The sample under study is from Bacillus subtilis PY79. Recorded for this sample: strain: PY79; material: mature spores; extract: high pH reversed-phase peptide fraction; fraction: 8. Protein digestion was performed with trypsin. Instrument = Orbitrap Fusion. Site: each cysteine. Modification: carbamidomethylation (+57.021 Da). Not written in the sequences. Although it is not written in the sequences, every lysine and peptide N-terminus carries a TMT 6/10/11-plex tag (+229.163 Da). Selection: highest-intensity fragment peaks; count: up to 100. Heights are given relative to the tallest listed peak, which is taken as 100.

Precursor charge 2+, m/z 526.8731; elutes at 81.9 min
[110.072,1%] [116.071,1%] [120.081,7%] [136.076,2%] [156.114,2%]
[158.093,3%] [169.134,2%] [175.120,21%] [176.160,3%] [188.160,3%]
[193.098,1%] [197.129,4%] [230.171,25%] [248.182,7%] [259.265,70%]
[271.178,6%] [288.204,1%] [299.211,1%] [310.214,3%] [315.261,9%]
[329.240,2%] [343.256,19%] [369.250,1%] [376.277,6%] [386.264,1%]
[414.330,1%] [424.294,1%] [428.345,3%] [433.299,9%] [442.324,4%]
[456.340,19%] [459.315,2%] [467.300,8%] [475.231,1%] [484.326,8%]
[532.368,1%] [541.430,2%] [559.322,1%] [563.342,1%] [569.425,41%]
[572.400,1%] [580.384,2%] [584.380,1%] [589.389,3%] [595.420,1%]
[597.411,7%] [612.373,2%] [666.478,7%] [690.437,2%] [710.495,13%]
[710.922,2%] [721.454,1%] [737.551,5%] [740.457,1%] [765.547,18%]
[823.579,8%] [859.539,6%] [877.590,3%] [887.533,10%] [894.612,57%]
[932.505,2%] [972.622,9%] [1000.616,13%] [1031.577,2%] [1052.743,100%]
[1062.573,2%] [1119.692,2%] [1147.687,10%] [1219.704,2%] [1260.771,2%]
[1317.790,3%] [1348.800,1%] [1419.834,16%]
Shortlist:
  LILPVLR (confidence 99%)
Backbone bonds with an ion: 6 of 6 | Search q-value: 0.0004 | Taxon: Bacillus subtilis | Measured neutral mass: 1051.732 Da
Peak annotations: y1 +R 175.120; y2 +L 288.204; y4 +PV 484.326; y5 +L 597.411; y5²⁺ 299.211; y6 +I 710.495; b1 +L 343.256; b2 +I 456.340; b3 +L 569.425; b4 +P 666.478; b5 +V 765.547; y1-NH3 158.093; y2-NH3 271.178; y4-NH3 467.300; y5-NH3 580.384; a1 315.261; a2 428.345; a3 541.430; a5 737.551; p 1052.743; int LPV 310.214; intact tag 230.171
Probable co-eluting peptide: RPIGSFIFLGPTGVGK, charge 4, m/z 526.82; its peaks: y1 376.277; y2 433.299; y3 532.368; y4 589.389; y5 690.437; b6 887.533; b7 1000.616; b8 1147.687; b9 1260.771; b10 1317.790